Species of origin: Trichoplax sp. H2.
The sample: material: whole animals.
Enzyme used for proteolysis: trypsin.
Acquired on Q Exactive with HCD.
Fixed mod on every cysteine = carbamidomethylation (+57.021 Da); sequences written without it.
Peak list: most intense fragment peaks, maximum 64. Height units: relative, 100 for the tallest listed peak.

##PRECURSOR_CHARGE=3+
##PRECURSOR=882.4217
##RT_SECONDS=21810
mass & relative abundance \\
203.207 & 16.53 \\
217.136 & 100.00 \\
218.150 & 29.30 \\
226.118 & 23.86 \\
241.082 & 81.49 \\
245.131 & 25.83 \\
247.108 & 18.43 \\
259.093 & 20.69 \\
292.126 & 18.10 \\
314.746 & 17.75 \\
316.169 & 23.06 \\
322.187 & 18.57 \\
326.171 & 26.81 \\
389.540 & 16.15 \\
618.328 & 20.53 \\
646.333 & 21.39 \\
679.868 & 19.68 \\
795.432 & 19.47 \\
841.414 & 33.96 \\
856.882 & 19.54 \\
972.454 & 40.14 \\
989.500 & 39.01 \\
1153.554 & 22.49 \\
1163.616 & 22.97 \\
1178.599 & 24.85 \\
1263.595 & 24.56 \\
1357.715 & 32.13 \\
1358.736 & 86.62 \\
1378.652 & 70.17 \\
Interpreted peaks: 322.19 y2, 841.41 y6, 972.45 y7, 1263.60 y9, 245.13 b2, 316.17 b3, 795.43 b8, 1153.55 b21-H2O 2+, 217.14 a2
Ranking:
  MLAASAHLGTTNVDYQMEQYVFR (90%)
Modified residues: none
Elemental formula: C116H177N31O36S2
Monoisotopic mass: 2644.2414 Da
Mass error: +0.7 ppm
Share of listed intensity explained: 33%
Bond coverage: 7 of 22
Residues the ladder does not order: M1-L2, A4-L8, G9-D14, Y15-Q16, E18-V21, F22-R23